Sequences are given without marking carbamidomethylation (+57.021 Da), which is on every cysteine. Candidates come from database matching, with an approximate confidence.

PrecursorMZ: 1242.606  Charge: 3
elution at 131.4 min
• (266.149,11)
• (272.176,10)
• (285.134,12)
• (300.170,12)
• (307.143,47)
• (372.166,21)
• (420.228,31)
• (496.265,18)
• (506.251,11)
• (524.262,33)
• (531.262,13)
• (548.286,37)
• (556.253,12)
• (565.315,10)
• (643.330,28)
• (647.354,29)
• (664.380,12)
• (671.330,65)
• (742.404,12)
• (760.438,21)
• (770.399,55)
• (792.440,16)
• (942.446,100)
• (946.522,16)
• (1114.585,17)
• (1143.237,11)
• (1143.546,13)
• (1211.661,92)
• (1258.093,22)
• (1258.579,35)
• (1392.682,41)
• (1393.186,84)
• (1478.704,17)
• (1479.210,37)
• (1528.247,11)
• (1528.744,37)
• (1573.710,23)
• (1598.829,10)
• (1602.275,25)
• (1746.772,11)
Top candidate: LWSHFVGDPETTAERGQSEGTTQPPAWLVQLCK, probability 0.90
PTMs: only the fixed ones | Elemental formula: C165H249N45O52S | Theoretical neutral mass: 3724.7944 Da | Share of listed intensity explained: 81% | Protein's organism: Leishmania tarentolae
Peaks accounted for: 266.149 internal PPA; 272.176 a2; 285.134 internal HF; 300.170 b2; 307.143 y2; 372.166 internal SHF; 420.228 y3; 496.265 a4; 506.251 b4-H2O; 524.262 b4; 531.262 y4-NH3; 548.286 y4; 565.315 internal PPAWL; 647.354 y5; 664.380 internal PPAWLV; 671.330 b5; 742.404 a6; 760.438 y6; 770.399 b6; 942.446 b8; 946.522 y7; 1211.661 y10; 1392.682 y25^2+; 1393.186 y25^2+ M+1; 1478.704 y27^2+; 1479.210 y27^2+ M+1; 1528.247 y28^2+; 1528.744 y28^2+ M+1; 1598.829 y14

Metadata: Species listed for the study: Leishmania tarentolae and Trypanosoma cruzi cruzi. Protein digestion was performed with trypsin. Spectra were acquired by HCD fragmentation; the instrument was Q Exactive.